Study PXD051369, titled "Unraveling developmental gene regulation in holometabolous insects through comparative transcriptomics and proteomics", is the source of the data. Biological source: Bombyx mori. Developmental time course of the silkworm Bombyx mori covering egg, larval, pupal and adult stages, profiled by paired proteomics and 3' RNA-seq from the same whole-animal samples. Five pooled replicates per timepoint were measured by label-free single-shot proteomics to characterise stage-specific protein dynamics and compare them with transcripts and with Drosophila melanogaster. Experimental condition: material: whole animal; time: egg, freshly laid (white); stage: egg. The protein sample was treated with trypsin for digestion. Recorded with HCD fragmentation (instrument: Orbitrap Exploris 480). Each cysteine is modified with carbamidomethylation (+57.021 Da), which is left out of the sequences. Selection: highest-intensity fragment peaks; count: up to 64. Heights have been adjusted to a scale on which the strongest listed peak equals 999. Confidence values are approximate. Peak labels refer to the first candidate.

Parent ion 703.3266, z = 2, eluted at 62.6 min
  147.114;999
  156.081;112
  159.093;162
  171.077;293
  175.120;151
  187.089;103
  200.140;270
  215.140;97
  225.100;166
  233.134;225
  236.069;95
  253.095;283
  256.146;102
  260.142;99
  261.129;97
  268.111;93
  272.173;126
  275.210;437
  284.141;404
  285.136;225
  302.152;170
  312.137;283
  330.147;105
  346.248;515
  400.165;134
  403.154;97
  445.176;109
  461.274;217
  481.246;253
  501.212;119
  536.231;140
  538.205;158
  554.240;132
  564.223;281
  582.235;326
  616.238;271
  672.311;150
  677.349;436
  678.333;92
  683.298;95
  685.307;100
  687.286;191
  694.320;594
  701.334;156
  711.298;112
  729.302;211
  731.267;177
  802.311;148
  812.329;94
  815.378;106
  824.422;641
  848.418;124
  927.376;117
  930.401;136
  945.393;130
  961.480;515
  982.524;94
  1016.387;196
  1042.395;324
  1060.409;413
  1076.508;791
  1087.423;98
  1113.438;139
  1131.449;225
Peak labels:
- 147.114: y1
- 275.210: y2
- 346.248: y3
- 461.274: y4
- 677.349: y6
- 824.422: y7
- 961.480: y8
- 481.246: y8++
- 1076.508: y9
- 330.147: b2
- 445.176: b3
- 582.235: b4
- 729.302: b5
- 1060.409: b8
- 1131.449: b9
- 312.137: b2-H2O
- 564.223: b4-H2O
- 711.298: b5-H2O
- 927.376: b7-H2O
- 1042.395: b8-H2O
- 1113.438: b9-H2O
- 302.152: a2
- 554.240: a4
- 694.320: precursor-H2O++
- 200.140: int AK
- 225.100: int DH-CO
- 253.095: int DH
- 285.136: int HF
- 400.165: int DHF
- 501.212: int DHFT
- 159.093: immonium W
Leading candidate: [+42.0106]-TWDHFTDDAKK [fairly confident]
Mods: acetylation on the N-terminus
Chemical formula: C63H88N16O21
Bond coverage: 8 of 10
Protein match: Egg-specific protein (693022, Q17219)
Protein's organism: Bombyx mori
Neutral mass: 1404.639 Da
Order taken from the database: T1-W2, T6-D7